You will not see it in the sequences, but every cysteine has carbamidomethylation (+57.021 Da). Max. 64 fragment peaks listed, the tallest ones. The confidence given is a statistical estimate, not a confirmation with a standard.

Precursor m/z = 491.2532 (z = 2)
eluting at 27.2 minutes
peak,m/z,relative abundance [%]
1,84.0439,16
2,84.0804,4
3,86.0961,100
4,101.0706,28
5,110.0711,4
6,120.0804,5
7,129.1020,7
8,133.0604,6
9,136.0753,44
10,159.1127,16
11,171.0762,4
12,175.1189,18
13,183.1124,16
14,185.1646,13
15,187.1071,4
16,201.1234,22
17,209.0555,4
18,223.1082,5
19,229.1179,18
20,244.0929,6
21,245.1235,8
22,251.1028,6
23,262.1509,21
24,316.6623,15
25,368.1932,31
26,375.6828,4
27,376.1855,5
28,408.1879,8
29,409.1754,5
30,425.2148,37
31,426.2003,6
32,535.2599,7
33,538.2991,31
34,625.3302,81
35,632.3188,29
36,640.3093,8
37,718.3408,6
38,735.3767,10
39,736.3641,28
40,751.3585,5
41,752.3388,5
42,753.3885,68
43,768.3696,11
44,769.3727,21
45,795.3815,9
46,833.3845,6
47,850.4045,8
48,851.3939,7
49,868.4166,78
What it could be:
#1 LDQSLYSR [99%]
Modified residues: none
Formula: C42H68N12O15
Calculated monoisotopic mass: 980.4927 Da
Backbone bonds with an ion: 7 of 7
Source protein: Aquarius, putative (TGME49_314410, S8G2P7)
Precursor neutral mass: 980.492 Da
Order taken from the database: none
Fragment ions:
| m/z | ion |
|---|---|
| 175.12 | y1 |
| 262.15 | y2 |
| 425.21 | y3 |
| 538.30 | y4 |
| 625.33 | y5 |
| 753.39 | y6 |
| 868.42 | y7 |
| 229.12 | b2 |
| 245.12 | y2-NH3 |
| 408.19 | y3-NH3 |
| 735.38 | y6-H2O |
| 736.36 | y6-NH3 |
| 368.19 | y6-H2O++ |
| 850.40 | y7-H2O |
| 851.39 | y7-NH3 |
| 426.20 | b4-H2O |
| 201.12 | a2 |
| 223.11 | internal-YS-CO |
| 244.09 | internal-DQ |
| 251.10 | internal-YS |
| 84.04 | imm(Q-NH3) |
| 86.10 | imm(L/I) |
| 101.07 | imm(Q) |
| 136.08 | imm(Y) |

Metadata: Species sampled: Toxoplasma gondii ME49. Protease used: trypsin. These spectra were measured on Orbitrap Eclipse.